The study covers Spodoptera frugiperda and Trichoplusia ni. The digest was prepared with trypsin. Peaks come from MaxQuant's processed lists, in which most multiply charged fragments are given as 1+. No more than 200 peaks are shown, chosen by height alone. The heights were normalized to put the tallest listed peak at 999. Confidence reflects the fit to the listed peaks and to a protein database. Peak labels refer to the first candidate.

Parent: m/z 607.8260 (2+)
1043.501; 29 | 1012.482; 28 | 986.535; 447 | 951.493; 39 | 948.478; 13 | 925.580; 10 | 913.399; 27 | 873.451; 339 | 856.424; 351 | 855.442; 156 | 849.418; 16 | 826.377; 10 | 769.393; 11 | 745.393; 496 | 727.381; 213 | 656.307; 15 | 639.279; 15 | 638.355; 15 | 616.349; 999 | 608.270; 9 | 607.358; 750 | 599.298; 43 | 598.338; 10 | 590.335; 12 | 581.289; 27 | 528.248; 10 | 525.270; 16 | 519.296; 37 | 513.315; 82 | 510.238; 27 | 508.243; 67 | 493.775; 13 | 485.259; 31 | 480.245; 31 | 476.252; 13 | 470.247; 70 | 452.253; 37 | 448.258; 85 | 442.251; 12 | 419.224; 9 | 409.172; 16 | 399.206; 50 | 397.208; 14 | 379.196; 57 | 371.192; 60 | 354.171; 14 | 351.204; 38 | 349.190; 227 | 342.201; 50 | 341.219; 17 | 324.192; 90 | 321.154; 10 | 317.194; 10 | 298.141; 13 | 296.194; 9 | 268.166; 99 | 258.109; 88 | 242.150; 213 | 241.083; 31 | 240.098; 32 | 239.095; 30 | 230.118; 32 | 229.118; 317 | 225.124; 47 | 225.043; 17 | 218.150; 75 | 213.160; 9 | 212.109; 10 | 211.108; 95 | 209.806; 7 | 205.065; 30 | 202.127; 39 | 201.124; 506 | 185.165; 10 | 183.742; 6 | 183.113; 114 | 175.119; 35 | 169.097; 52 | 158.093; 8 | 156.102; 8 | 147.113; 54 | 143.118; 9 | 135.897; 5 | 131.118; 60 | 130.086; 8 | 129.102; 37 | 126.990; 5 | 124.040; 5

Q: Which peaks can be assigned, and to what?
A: {"147.11": "y1", "218.15": "y2", "349.19": "y3", "448.26": "y4", "519.30": "y5", "616.35": "y6", "745.39": "y7", "873.45": "y8", "986.54": "y9", "493.78": "y9 2+", "229.12": "b2", "342.20": "b3", "599.30": "b5", "129.10": "y1-H2O", "130.09": "y1-NH3", "727.38": "y7-H2O", "855.44": "y8-H2O", "856.42": "y8-NH3", "485.26": "y9-NH3 2+", "211.11": "b2-H2O", "324.19": "b3-H2O", "452.25": "b4-H2O", "581.29": "b5-H2O", "201.12": "a2", "169.10": "int PA", "185.17": "int VL-CO", "213.16": "int VL", "240.10": "int QE-H2O", "242.15": "int LQ", "258.11": "int QE", "268.17": "int PAV", "298.14": "int EPA", "341.22": "int VLQ", "371.19": "int LQE", "397.21": "int EPAV", "399.21": "int PAVM", "470.25": "int PAVMA", "202.13": "a2 iso1"}

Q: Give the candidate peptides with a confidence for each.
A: EVLQEPAVMAK
Confidence in the match: 0.99
Close rivals: none in contention

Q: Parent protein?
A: Protein pelota homolog (SFRICE_015316, A0A2H1VHC0, Spodoptera frugiperda), residues 255 to 265 (shared; other genes: 2).

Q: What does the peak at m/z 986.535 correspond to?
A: m/z 986.535 corresponds to y9, i.e. the last 9 residues (LQEPAVMAK), charge 1+.

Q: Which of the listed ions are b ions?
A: b2, b3 and b5.